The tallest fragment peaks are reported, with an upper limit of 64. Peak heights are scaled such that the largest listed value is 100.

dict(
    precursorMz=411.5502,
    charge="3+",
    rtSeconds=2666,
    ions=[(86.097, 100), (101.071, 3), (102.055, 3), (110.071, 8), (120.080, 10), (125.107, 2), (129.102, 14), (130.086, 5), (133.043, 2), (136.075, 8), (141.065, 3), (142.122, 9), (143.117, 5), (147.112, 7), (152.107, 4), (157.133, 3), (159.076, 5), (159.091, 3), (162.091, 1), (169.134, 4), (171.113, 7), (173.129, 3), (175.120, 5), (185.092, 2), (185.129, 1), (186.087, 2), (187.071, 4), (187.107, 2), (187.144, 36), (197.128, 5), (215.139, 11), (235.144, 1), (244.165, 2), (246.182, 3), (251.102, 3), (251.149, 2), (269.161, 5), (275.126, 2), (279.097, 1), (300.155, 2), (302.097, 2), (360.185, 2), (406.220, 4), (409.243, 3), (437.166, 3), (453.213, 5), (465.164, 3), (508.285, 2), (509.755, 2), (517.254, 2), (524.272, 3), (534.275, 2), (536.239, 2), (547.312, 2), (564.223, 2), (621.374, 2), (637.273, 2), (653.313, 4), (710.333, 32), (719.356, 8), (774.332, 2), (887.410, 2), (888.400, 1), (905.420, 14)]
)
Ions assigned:
269.161,y2+
406.220,y3+
534.275,y4+
719.356,y6+
360.185,y6++
905.420,y8+
453.213,y8++
509.755,y9++
215.139,b2+
251.149,y2-H2O+
517.254,y4-NH3+
887.410,y8-H2O+
888.400,y8-NH3+
197.128,b2-H2O+
187.144,a2+
143.117,int IG-CO
159.076,int GE-CO
171.113,int IG
186.087,int GQ
187.071,int GE
275.126,int HH
300.155,int IGE
86.097,imm. L/I
101.071,imm. Q
102.055,imm. E
110.071,imm. H
Proposed peptide: LTIGEGQQHHL (prob. 99%)
Mods: none
Monoisotopic mass: 1231.6309 Da
Precursor mass error: -1.8 ppm
Matched intensity: 60%
Bond coverage: 6 of 10
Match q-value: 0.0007
Organism: Homo sapiens
Cleavage: one end was not made by the enzyme
Residues the ladder does not order: L1-T2, G4-E5, G6-Q7, H10-L11

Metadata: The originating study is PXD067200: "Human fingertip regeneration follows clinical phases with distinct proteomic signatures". Source species: Homo sapiens. Sample conditions: material: wound fluid; clinical group: fingertip amputation wound; treatment: silicone finger cap. Protease: trypsin. Acquisition was done on Q Exactive HF.